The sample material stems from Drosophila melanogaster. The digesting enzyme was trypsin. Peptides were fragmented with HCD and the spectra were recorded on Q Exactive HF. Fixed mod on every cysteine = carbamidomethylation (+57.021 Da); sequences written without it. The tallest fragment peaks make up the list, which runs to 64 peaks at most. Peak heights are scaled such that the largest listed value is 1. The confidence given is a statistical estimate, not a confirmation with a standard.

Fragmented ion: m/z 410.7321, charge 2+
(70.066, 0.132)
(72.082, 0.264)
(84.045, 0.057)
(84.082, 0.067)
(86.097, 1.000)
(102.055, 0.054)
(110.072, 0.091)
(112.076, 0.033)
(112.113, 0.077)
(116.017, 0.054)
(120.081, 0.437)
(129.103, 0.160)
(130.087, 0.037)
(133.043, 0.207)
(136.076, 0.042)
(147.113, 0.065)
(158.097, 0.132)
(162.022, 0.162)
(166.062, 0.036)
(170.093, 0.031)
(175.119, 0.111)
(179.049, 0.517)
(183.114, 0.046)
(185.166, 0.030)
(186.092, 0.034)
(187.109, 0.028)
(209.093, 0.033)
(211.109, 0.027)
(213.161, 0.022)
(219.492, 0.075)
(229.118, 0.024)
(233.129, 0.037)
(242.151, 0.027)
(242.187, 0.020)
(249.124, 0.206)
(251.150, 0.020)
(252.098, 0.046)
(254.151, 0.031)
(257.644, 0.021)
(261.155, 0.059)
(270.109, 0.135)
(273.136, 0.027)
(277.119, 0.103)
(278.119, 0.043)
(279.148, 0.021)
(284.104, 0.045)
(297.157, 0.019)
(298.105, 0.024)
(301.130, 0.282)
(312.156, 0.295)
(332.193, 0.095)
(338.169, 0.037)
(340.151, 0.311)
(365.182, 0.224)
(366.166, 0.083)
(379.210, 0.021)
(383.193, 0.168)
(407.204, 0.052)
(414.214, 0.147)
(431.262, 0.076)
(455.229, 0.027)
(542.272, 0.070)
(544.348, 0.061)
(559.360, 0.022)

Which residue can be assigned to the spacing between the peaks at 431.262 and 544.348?
They sit 113.086 apart, and that matches leucine or isoleucine (L/I) (residue mass 113.084).

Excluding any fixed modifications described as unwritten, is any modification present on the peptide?
Negative.

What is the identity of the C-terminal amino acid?
It is lysine (K).

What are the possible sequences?
#1 FEIVANK	confident, 99%

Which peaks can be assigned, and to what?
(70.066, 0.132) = ?
(72.082, 0.264) = imm. V
(84.045, 0.057) = imm. E-H2O
(84.082, 0.067) = imm. K-NH3
(86.097, 1.000) = imm. L/I
(102.055, 0.054) = imm. E
(110.072, 0.091) = ?
(112.076, 0.033) = ?
(112.113, 0.077) = ?
(116.017, 0.054) = ?
(120.081, 0.437) = imm. F
(129.103, 0.160) = y1-H2O
(130.087, 0.037) = y1-NH3
(133.043, 0.207) = ?
(136.076, 0.042) = ?
(147.113, 0.065) = y1
(158.097, 0.132) = ?
(162.022, 0.162) = ?
(166.062, 0.036) = ?
(170.093, 0.031) = ?
(175.119, 0.111) = ?
(179.049, 0.517) = ?
(183.114, 0.046) = ?
(185.166, 0.030) = ?
(186.092, 0.034) = ?
(187.109, 0.028) = ?
(209.093, 0.033) = ?
(211.109, 0.027) = ?
(213.161, 0.022) = ?
(219.492, 0.075) = ?
(229.118, 0.024) = ?
(233.129, 0.037) = ?
(242.151, 0.027) = ?
(242.187, 0.020) = ?
(249.124, 0.206) = a2
(251.150, 0.020) = ?
(252.098, 0.046) = ?
(254.151, 0.031) = ?
(257.644, 0.021) = ?
(261.155, 0.059) = y2
(270.109, 0.135) = ?
(273.136, 0.027) = ?
(277.119, 0.103) = b2
(278.119, 0.043) = ?
(279.148, 0.021) = ?
(284.104, 0.045) = ?
(297.157, 0.019) = ?
(298.105, 0.024) = ?
(301.130, 0.282) = ?
(312.156, 0.295) = ?
(332.193, 0.095) = y3
(338.169, 0.037) = ?
(340.151, 0.311) = ?
(365.182, 0.224) = ?
(366.166, 0.083) = ?
(379.210, 0.021) = ?
(383.193, 0.168) = ?
(407.204, 0.052) = ?
(414.214, 0.147) = ?
(431.262, 0.076) = y4
(455.229, 0.027) = ?
(542.272, 0.070) = ?
(544.348, 0.061) = y5
(559.360, 0.022) = ?

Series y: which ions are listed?
y1, y2, y3, y4 and y5.

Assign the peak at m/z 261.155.
m/z 261.155 is assigned as y2, that is, the last 2 residues (NK), charge 1+.

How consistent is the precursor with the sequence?
That is an error of +0.7 ppm, since the calculated m/z is 410.7318.